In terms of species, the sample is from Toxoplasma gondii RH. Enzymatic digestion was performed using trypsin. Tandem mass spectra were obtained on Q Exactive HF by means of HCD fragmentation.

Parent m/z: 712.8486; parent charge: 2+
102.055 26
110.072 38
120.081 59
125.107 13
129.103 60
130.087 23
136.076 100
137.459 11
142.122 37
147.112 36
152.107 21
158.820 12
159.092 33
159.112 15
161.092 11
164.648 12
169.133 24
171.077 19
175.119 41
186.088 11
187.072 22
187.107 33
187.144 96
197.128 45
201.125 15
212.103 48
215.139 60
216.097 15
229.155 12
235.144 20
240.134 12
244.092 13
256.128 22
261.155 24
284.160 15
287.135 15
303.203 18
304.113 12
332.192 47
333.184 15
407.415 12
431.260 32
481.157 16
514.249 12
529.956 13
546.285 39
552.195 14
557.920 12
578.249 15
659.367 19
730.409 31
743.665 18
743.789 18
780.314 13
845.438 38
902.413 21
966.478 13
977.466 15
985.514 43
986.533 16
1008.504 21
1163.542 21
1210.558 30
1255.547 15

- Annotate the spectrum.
  129.103	y1-H2O
130.087	y1-NH3
136.076	immonium Y
147.112	y1
187.144	a2
197.128	b2-H2O
215.139	b2
261.155	y2
284.160	b3-H2O
304.113	internal TSD
332.192	y3
431.260	y4
481.157	internal SDYD
546.285	y5
659.367	y6
730.409	y7
845.438	y8
1008.504	y9
1210.558	y11

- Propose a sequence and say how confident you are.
  LTSDYDALDVANK - firm, 99%